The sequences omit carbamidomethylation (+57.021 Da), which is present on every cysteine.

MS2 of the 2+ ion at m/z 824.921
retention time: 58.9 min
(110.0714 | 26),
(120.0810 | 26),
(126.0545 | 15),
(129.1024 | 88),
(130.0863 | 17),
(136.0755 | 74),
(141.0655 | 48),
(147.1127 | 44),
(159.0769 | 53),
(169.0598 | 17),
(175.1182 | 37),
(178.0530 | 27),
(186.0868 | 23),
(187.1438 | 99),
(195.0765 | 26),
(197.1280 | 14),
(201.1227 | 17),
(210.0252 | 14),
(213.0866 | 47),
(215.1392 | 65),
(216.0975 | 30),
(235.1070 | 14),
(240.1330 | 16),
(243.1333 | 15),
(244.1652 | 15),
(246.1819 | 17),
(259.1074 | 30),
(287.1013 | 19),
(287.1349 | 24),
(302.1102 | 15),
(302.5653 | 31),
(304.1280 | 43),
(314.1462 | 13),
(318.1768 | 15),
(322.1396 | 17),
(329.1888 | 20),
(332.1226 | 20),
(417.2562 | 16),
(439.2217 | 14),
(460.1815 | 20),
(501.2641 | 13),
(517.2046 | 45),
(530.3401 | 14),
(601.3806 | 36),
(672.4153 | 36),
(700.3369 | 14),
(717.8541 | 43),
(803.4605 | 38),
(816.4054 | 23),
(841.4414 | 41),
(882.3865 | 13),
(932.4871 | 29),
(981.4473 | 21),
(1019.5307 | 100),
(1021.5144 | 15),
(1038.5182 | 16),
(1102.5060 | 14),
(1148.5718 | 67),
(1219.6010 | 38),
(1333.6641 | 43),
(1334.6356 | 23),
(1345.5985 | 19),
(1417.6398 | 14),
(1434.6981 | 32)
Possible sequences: {"TLTNAESEMAALNRK": 0.99}
Modifications: none
Elemental formula: C67H117N21O25S
Monoisotopic mass: 1647.8250 Da
Explained intensity: 44%
Protein: Tropomyosin (GEV33_007527, A0A482D3R9)
Taxon: Tenebrio molitor
Ion assignments:
y1-H2O 129.1024
y1-NH3 130.0863
y1 147.1127
a2 187.1438
b2-H2O 197.1280
b2 215.1392
int TNA 287.1349
y3 417.2562
b5 501.2641
y4 530.3401
y5 601.3806
y6 672.4153
y13++ 717.8541
y7 803.4605
parent-NH3++ 816.4054
y9 1019.5307
y10 1148.5718
y11 1219.6010
y12 1333.6641
y13 1434.6981

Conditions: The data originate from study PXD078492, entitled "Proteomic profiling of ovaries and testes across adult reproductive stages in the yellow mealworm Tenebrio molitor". The sample under study is from Tenebrio molitor. The sample: material: ovary; time: 1 days post-eclosion. Digestion: trypsin. Instrument: Q Exactive HF (fragmentation by HCD).